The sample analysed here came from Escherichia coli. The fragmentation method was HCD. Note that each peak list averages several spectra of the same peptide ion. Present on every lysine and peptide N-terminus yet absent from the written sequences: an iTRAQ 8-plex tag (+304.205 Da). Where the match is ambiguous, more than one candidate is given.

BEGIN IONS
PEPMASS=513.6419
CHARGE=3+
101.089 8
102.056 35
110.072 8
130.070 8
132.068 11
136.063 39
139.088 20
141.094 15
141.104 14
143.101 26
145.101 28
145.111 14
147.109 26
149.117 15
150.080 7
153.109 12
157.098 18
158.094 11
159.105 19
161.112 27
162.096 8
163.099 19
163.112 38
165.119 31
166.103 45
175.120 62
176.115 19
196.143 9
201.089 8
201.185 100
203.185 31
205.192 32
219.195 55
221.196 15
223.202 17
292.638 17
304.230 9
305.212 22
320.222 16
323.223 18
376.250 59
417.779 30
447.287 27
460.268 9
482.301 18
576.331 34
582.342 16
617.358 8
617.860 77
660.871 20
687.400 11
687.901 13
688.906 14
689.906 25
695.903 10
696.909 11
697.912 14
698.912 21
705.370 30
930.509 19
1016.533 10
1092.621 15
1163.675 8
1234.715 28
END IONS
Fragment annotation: imm E at 102.056, y1-NH3 at 158.094, y1 at 175.120, intact tag at 305.212, b1 at 376.250, y4++ at 417.779, b2 at 447.287, y5++ at 482.301, b3 at 576.331, y7++ at 582.342, b4 at 705.370, y6 at 1092.621, y7 at 1163.675
ID: AAEELNKR - 99%
Calculated mass: 1537.9038 Da; Explained intensity: 25%; Backbone bonds with an ion: 5 of 7; Protein: Alkyl hydroperoxide reductase subunit F (ahpF, P35340); Organism: Escherichia coli; Residues the ladder does not order: L5-K7